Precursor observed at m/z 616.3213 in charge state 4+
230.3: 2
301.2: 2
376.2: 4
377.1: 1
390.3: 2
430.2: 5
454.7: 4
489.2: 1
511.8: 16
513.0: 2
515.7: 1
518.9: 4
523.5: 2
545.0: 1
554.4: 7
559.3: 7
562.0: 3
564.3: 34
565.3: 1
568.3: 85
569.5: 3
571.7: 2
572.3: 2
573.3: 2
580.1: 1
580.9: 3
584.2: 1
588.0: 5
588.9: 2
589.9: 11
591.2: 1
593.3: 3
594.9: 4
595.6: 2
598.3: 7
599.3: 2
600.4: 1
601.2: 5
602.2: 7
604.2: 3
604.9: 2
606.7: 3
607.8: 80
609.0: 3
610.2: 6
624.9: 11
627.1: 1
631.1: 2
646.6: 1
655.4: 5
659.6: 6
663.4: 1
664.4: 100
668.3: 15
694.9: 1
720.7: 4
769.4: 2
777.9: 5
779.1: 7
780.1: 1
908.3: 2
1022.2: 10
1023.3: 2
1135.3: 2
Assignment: [+229.1629]-AEEGYENLLSPSDMAHIK[+229.1629]
Match probability: 99%
Other candidates: nothing close
Modified residues: a TMT 6/10/11-plex tag on the N-terminus and a TMT 6/10/11-plex tag on K18
Elemental formula: C102[13C]8H174N24[15N]2O35S
Calculated mass: 2461.2565 Da
Precursor error: -0.2 ppm
Protein match: Alpha-2-macroglobulin receptor-associated protein (Lrpap1, P55302)
Species: Mus musculus
Stretches of unproven order: A1-E2, G4-E6, P11-I17
Annotation: y1 (376.2); y8++ (564.3); y9++ (607.8); y10++ (664.4); y12++ (777.9); b2 (430.2); b3 (559.3); b7 (1022.2); b7++ (511.8); b8++ (568.3); b9++ (624.9); b10++ (668.3); y10-H2O++ (655.4); b4-H2O (598.3); y1 M+1 (377.1); b4-H2O M+1 (599.3); b7 M+1 (1023.3)

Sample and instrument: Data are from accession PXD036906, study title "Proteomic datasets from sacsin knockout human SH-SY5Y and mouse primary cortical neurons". This sample is of Mus musculus origin. The peptides come from proteins digested with trypsin. Frag. method: CID. MS2 resolution: low (0.5 m/z tolerance).